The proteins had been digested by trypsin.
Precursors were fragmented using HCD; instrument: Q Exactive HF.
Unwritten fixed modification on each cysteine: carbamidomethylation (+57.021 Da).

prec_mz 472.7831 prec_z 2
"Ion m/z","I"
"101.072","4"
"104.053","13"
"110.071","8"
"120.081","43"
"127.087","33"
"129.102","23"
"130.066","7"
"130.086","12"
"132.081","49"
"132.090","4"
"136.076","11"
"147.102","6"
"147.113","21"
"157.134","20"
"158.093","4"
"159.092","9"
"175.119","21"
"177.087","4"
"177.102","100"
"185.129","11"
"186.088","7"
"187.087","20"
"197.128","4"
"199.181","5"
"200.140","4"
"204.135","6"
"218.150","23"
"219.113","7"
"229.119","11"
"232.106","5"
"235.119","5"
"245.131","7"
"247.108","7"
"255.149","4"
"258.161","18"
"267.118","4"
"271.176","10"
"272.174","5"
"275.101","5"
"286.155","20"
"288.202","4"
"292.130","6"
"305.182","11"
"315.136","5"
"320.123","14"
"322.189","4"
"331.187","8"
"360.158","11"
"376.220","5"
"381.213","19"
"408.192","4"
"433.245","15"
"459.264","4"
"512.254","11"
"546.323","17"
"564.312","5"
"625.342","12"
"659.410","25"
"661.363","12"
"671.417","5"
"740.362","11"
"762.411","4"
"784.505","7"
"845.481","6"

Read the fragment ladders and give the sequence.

The precursor, m/z 472.7831 with charge state 2+, has neutral mass 943.552 Da.

y fragments, read from the C-terminus, starting with one water and one proton (19.018):
y1 147.113: +128.095 = K
y2 204.135: +57.022 = G
y3 305.182: +101.047 = T
y4 376.220: +71.038 = A
y5 433.245: +57.025 = G
y6 546.323: +113.078 = L/I
y7 659.410: +113.087 = L/I
y8 845.481: +186.071 = W
Between the last y ion and the whole peptide (MH+): 99.08 = V

Peptide matched to the spectrum: VWLIGATGK, computed mass 943.549 Da. Telling L from I takes more than these masses.

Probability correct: 0.99
Ions assigned:
129.102  y1-H2O
130.086  y1-NH3
147.113  y1
159.092  imm. W
204.135  y2
258.161  a2
286.155  b2
305.182  y3
376.220  y4
433.245  y5
546.323  y6
659.410  y7
845.481  y8